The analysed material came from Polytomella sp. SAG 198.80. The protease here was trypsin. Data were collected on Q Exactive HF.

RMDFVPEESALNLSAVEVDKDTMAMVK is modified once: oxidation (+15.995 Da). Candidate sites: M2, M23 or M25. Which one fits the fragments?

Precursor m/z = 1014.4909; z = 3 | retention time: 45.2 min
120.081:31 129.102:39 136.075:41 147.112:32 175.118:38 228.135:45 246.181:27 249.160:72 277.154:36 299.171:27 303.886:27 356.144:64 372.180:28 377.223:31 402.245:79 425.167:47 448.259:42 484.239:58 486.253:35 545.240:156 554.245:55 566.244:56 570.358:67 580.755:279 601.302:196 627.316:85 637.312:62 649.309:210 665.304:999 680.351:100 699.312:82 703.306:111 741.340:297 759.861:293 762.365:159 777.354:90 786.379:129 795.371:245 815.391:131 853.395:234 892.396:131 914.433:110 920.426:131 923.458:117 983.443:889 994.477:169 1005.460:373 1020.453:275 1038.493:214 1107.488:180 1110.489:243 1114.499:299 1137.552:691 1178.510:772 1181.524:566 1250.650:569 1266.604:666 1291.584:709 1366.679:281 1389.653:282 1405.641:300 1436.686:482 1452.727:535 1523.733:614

It is M2, and not M23, that fits b5 at 665.304, b10 at 1178.510 and b11 at 1291.584. The observation of b5 at 665.304, b10 at 1178.510 and b11 at 1291.584 is consistent with M2 and inconsistent with M25. Localized to M2: RM[Oxidation]DFVPEESALNLSAVEVDKDTMAMVK.

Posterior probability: 0.99
Matched peaks: 120.081 (immonium F), 129.102 (y1-H2O), 147.112 (y1), 228.135 (int. LN), 246.181 (y2), 299.171 (int. ALN), 356.144 (int. PEE), 377.223 (y3), 448.259 (y4), 545.240 (b9-H2O 2+), 554.245 (b9 2+), 566.244 (b4), 580.755 (b10-H2O 2+), 637.312 (a5), 665.304 (b5), 680.351 (y6), 759.861 (b13 2+), 762.365 (b6), 777.354 (y7-H2O), 795.371 (y7), 923.458 (y8), 1020.453 (b8), 1038.493 (y9), 1107.488 (b9), 1137.552 (y10), 1178.510 (b10), 1266.604 (y11), 1291.584 (b11), 1389.653 (b25-H2O 2+), 1405.641 (b12), 1436.686 (y13), 1523.733 (y14)